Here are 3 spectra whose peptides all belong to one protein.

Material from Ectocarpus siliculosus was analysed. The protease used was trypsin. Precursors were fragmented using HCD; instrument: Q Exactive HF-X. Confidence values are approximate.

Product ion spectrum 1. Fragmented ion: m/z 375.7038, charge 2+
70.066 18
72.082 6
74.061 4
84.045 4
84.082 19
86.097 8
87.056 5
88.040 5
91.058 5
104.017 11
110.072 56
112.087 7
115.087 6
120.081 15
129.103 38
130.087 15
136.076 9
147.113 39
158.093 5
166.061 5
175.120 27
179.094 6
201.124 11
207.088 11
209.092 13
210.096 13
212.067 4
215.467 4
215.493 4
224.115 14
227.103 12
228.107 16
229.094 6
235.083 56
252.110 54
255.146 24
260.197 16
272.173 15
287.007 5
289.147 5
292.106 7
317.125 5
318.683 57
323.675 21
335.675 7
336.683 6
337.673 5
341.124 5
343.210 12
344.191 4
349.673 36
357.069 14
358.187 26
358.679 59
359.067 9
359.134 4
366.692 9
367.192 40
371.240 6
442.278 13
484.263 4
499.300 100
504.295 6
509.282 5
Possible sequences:
* NHGAVPR (99%)
Peak identities: [(70.066, "Imm-P"), (72.082, "Imm-V"), (87.056, "a1"), (110.072, "Imm-H"), (112.087, "Imm-R-NH3"), (158.093, "y1-NH3"), (175.120, "y1"), (224.115, "a2"), (235.083, "b2-NH3"), (252.110, "b2"), (255.146, "y2-NH3"), (272.173, "y2"), (292.106, "b3-NH3"), (318.683, "y6^2"), (367.192, "parent-NH3^2"), (371.240, "y3"), (442.278, "y4"), (499.300, "y5")]

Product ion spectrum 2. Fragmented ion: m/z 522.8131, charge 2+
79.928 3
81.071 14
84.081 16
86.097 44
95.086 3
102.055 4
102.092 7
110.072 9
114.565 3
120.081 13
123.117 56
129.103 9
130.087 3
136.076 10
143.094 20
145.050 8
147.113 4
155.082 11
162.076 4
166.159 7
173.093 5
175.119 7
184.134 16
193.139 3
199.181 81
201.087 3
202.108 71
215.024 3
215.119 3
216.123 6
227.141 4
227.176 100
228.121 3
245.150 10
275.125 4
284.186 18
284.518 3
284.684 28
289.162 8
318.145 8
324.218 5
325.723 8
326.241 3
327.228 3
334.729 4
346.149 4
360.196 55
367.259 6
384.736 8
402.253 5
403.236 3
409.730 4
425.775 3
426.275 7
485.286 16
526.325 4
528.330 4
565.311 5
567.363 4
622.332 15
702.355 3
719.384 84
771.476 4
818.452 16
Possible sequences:
* LIVPGYIGGR (99%)
Peak identities: [(86.097, "Imm-L/I"), (136.076, "Imm-Y"), (155.082, "int. PG"), (175.119, "y1"), (199.181, "a2"), (227.176, "b2"), (289.162, "y3"), (318.145, "int. PGY"), (326.241, "b3"), (360.196, "y7^2"), (409.730, "y8^2"), (565.311, "y5"), (622.332, "y6"), (702.355, "y7-NH3"), (719.384, "y7"), (818.452, "y8")]

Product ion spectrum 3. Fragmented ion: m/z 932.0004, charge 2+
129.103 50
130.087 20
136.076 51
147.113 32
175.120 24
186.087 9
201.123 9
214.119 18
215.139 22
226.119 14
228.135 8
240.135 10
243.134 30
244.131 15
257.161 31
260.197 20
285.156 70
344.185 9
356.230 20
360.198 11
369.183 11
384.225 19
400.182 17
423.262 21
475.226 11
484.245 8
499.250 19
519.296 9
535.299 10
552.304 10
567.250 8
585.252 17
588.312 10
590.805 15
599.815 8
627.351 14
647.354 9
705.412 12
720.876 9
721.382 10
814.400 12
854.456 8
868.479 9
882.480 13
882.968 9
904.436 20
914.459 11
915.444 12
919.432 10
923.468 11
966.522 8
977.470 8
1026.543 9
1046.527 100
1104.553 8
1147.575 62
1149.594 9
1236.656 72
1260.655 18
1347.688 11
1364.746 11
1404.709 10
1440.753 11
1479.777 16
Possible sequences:
* VGGAVDKPLEMTLEYIK (99%)
Peak identities: [(129.103, "a2"), (130.087, "y1-NH3"), (136.076, "Imm-Y"), (147.113, "y1"), (186.087, "int. GGA"), (214.119, "b3"), (215.139, "int. TL"), (228.135, "int. GAV"), (243.134, "int. LE"), (244.131, "int. DK"), (257.161, "a4"), (260.197, "y2"), (285.156, "b4"), (356.230, "a5"), (384.225, "b5"), (423.262, "y3"), (475.226, "int. LEMT"), (499.250, "b6"), (552.304, "y4"), (590.805, "b12-H2O^2"), (599.815, "b12^2"), (627.351, "b7"), (647.354, "b13-H2O^2"), (720.876, "b14^2"), (721.382, "b14^2 M+1"), (966.522, "b10"), (1236.656, "y10"), (1364.746, "y11"), (1440.753, "b14"), (1479.777, "y12")]

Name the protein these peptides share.
NAD(P)H-Nitrate reductase (Nia, D8LQI2).

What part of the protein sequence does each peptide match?
NHGAVPR (95-101), VGGAVDKPLEMTLEYIK (112-128), LIVPGYIGGR (245-254).

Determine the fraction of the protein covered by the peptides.
The covered part amounts to 34 of 827 residues (4%).